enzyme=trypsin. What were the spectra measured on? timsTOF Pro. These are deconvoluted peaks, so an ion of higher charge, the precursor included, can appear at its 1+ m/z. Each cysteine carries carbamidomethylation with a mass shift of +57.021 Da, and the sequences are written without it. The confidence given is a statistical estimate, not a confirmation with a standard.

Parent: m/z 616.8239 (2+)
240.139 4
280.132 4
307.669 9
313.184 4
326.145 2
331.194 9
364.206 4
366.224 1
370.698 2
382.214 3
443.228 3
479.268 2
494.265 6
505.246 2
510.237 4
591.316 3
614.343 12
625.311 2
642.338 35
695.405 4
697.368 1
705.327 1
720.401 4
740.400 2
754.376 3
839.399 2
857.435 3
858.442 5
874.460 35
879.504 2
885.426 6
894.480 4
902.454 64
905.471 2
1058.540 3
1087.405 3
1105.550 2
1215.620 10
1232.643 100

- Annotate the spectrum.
  y3 at 331.194, y4 at 494.265, y5 at 591.316, y6 at 754.376, b3 at 382.214, b4 at 479.268, b5 at 642.338, b7 at 902.454, y3-H2O at 313.184, y9-H2O at 1058.540, b3-H2O at 364.206, b5-NH3 at 625.311, b7-NH3 at 885.426, a5 at 614.343, a7 at 874.460, parent at 1232.643, int PYPYPS at 705.327

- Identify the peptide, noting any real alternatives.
  RPQPYPYPSK
Conf.: high
Not ruled out: none close